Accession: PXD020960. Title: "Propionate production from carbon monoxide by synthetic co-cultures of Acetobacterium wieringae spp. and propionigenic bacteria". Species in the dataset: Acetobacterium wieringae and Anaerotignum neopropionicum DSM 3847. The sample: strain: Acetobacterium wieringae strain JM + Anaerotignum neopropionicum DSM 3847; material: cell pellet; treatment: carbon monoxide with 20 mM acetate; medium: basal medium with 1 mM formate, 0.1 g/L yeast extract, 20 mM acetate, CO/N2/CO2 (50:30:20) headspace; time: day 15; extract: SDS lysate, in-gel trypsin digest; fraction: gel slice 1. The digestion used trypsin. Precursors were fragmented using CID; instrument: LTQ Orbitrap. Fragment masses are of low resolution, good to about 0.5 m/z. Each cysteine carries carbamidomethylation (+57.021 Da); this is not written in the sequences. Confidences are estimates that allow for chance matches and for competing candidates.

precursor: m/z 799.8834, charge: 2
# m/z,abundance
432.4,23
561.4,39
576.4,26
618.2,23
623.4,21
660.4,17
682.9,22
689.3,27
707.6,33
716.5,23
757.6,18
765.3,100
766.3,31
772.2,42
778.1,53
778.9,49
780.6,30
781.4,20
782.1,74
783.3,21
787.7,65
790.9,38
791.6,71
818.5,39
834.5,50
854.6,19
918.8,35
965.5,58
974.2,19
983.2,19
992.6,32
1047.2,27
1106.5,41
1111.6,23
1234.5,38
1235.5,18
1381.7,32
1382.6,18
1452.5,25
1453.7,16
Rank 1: YGSERGDNLNQFAK [0.90]
Calculated mass: 1597.7485 Da; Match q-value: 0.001; Protein: Endo-1,4-beta-xylanase A (xynA1_1, A0A136WID8); Measured neutral mass: 1597.752 Da
Peak identities:
* 576.4 = b5-NH3
* 765.3 = b7
* 766.3 = b7 iso1
* 790.9 = prec-H2O++
* 834.5 = y7
* 992.6 = b9
* 1106.5 = b10
* 1234.5 = b11
* 1235.5 = b11 iso1
* 1381.7 = b12
* 1382.6 = b12 iso1
* 1452.5 = b13
* 1453.7 = b13 iso1